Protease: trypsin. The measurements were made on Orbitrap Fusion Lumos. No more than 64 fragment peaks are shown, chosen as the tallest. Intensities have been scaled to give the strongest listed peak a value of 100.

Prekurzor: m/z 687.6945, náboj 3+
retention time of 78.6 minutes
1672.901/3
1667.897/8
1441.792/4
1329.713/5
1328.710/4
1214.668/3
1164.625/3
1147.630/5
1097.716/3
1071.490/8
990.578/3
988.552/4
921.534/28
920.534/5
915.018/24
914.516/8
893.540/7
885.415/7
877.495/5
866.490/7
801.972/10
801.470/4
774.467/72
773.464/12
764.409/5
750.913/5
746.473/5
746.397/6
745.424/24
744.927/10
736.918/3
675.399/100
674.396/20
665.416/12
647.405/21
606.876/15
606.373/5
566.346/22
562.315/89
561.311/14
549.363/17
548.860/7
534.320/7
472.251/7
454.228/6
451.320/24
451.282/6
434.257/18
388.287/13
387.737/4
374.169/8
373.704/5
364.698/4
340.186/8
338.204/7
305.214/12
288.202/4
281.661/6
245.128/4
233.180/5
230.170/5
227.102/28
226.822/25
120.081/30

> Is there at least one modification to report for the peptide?
The answer is yes: a TMTpro tag on the N-terminus.

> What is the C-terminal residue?
Arginine, i.e. R.

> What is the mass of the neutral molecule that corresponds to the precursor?
2060.062 Da, i.e. (m/z − 1.00728) × 3.

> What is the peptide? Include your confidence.
(+304.21)-EGATTLLWFEHPAER
Estimated confidence: 0.99

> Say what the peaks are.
{"120.08": "imm. F", "305.21": "tag ion", "434.26": "b1", "472.25": "y4", "534.32": "a3", "562.32": "b3", "746.40": "b5-H2O", "764.41": "b5", "877.50": "b6", "885.42": "y7", "990.58": "b7", "1071.49": "y8"}
Likely co-fragmented peptide: (+304.21)-EQIVFPEINYDK(+304.21)VDK(+304.21) (4+), giving y1 451.32, y2 566.35, y3 665.42, b3 675.40, b4 774.47, b5 921.53, y4 1097.72, b7 1147.63